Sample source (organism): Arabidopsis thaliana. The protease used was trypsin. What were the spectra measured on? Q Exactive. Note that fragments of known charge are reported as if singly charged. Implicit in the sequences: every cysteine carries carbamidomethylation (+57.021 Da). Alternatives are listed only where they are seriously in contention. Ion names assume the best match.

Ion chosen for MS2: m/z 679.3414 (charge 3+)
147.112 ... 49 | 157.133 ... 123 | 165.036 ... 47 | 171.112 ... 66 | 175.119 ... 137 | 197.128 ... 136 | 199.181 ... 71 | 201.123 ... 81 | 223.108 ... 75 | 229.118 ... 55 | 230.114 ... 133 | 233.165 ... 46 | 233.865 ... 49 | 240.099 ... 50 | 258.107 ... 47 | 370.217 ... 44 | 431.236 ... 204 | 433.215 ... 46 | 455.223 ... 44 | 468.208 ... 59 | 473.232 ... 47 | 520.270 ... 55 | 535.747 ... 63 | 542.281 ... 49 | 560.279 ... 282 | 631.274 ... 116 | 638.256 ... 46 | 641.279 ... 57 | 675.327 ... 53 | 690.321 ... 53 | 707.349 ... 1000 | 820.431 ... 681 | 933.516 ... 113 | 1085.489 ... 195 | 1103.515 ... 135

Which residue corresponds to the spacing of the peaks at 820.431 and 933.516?
The separation is 113.085, consistent with leucine or isoleucine (L/I) at residue mass 113.084.

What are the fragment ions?
175.119: y1, 197.128: a2, 230.114: internal EQ-CO, 240.099: internal EQ-H2O, 258.107: internal EQ, 431.236: y3, 468.208: b4, 473.232: internal KNET, 560.279: y4, 631.274: b5, 690.321: y5-NH3, 707.349: y5, 820.431: y6, 933.516: y7, 1085.489: b9-H2O

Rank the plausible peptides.
(-17.03)-QLENYKNETILFEQQR [99%]

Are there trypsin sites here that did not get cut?
Cleavage did not occur after K6; the total is 1.

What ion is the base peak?
For m/z 707.349, the assignment is y5: the last 5 residues (FEQQR), charge 1+.

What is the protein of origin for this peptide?
ATP synthase subunit b, chloroplastic (atpF, P56759), residues 120 to 135.